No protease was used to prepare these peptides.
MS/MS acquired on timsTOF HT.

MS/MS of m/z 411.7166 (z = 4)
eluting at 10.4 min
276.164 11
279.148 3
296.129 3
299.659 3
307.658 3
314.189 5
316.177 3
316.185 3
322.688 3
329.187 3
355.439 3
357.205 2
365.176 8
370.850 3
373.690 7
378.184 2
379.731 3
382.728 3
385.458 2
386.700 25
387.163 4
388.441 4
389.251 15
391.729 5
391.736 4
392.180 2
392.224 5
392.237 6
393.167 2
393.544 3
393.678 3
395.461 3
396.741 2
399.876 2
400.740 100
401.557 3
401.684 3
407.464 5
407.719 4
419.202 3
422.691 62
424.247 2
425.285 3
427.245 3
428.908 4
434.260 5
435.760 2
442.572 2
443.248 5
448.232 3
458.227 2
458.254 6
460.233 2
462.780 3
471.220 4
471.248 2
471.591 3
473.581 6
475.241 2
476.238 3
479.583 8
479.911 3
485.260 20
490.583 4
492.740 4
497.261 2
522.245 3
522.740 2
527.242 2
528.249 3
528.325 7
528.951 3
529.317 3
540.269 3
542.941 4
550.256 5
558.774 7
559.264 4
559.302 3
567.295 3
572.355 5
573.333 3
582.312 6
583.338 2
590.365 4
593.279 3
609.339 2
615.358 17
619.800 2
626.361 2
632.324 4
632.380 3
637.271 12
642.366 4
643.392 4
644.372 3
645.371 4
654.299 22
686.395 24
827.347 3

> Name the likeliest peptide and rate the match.
[+42.0106]-MQRRDDPASRLTR
Match confidence: confident

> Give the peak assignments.
ion	m/z
y2	276.164
b4 2+	307.658
b5 2+	365.176
RDD internal	387.163
y3	389.251
y7-H2O 2+	391.736
y7-NH3 2+	392.224
y7 2+	400.740
prec-NH3 4+	407.464
prec-NH3 4+ iso1	407.719
b10 3+	419.202
b6 2+	422.691
b3	458.227
y8 2+	458.254
b7 2+	471.220
b12 3+	490.583
y4-NH3	528.325
b9 2+	550.256
y5-NH3	615.358
b10-NH3 2+	619.800
PASRLT internal	626.361
y5	632.380
y6-NH3	686.395
b6-NH3	827.347

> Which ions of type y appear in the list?
y2, y3, y5, y7 and y8.

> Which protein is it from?
KH domain-containing, RNA-binding, signal transduction-associated protein 1 (Khdrbs1, Q60749), residues 1 to 13.

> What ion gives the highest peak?
The peak at m/z 400.740 is the ion y7 2+, which here means the last 7 residues (PASRLTR), charge 2+.

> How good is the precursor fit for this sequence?
That is an error of +3.1 ppm, since the calculated m/z is 411.7153.